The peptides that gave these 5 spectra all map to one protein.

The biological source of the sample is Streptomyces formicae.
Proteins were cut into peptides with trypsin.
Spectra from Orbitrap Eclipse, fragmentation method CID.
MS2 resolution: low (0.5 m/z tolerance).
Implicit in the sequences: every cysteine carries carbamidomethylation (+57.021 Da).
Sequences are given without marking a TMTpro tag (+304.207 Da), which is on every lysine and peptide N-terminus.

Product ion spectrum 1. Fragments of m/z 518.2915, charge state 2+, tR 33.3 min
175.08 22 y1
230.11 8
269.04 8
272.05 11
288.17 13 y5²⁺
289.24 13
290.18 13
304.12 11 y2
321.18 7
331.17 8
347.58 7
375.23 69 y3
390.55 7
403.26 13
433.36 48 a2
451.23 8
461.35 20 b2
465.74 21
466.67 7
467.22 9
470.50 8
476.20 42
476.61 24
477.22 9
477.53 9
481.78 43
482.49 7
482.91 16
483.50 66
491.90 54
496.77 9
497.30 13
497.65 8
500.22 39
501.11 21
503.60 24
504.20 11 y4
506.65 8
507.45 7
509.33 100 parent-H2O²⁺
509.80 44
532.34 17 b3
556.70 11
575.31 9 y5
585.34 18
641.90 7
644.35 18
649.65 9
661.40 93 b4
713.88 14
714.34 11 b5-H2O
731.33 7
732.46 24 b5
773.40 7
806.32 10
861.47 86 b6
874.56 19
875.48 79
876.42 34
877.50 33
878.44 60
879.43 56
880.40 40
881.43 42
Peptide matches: {"GVAEAER": 0.99}

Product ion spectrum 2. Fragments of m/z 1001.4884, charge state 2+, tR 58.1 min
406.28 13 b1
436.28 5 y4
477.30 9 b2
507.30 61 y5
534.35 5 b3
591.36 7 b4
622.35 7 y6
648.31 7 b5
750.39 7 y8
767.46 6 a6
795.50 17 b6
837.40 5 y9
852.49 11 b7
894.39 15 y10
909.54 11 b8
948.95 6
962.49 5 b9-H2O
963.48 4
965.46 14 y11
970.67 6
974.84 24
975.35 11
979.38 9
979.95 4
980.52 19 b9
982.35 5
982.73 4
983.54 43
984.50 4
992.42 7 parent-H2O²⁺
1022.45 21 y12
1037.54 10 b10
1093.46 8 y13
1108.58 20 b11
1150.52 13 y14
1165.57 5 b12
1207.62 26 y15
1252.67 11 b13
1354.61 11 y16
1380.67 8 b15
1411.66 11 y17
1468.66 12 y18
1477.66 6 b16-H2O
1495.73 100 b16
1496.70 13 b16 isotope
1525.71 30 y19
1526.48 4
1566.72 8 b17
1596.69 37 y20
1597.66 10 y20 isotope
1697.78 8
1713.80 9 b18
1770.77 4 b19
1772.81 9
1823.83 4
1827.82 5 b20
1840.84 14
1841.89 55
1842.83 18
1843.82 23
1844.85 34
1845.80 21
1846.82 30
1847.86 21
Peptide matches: {"TAGGGFGGAGAGSGADAFGGR": 0.99}

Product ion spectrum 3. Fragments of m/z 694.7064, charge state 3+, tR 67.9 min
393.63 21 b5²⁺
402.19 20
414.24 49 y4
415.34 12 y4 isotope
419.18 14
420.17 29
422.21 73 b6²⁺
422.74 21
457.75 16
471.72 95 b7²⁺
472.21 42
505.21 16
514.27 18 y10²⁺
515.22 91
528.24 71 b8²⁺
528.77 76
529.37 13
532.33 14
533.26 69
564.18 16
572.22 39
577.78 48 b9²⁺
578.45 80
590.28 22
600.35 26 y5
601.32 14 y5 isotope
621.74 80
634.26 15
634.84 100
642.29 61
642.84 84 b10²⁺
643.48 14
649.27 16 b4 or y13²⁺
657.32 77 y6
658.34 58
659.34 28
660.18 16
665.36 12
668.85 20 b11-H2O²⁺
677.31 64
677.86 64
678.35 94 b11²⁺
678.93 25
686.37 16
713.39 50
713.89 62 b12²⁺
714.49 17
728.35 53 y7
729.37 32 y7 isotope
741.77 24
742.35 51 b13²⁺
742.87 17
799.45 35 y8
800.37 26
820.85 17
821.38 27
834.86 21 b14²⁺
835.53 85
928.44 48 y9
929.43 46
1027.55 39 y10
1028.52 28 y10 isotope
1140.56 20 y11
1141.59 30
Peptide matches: {"SGEAHGVLVEAAGWPAAR": 0.99}

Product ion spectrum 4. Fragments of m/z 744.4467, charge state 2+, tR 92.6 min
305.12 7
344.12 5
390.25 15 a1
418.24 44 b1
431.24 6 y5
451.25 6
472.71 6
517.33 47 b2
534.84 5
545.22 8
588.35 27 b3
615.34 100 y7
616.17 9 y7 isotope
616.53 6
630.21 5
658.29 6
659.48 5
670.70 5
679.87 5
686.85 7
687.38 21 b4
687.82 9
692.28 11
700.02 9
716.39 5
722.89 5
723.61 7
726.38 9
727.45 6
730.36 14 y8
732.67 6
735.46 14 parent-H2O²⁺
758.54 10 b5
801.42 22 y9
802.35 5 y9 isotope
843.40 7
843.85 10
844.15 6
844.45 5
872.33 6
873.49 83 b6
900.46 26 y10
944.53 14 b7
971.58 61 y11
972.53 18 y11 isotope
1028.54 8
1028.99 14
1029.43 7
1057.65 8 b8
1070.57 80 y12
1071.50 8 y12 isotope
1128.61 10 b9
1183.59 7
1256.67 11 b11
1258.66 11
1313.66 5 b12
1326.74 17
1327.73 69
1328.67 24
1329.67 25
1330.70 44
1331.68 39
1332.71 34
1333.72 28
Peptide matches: {"LVAVADALAGAGR": 0.99}

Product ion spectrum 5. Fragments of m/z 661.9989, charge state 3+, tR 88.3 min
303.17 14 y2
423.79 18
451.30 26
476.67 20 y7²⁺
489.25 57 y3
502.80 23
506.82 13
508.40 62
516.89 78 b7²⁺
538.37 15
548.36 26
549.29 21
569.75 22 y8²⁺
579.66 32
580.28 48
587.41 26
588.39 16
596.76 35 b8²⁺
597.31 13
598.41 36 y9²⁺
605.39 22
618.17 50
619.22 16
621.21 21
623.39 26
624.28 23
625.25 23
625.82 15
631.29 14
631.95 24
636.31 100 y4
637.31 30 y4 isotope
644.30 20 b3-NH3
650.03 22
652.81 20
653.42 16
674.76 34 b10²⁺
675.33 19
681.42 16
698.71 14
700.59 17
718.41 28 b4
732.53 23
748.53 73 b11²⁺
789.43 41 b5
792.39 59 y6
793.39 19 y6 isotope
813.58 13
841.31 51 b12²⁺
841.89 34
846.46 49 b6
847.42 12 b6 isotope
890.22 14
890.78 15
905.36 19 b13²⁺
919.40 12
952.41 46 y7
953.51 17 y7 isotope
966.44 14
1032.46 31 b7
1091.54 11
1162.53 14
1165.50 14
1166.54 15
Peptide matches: {"LDQGAGWCGVFWQR": 0.99}

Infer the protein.
UL36 very large tegument protein (KY5_6700, A0A291QJH9).

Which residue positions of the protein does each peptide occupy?
LDQGAGWCGVFWQR (8-21), GVAEAER (53-59), TAGGGFGGAGAGSGADAFGGR (164-184), SGEAHGVLVEAAGWPAAR (356-373), LVAVADALAGAGR (405-417).

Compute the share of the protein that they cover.
Coverage = 73/509 residues = 14%.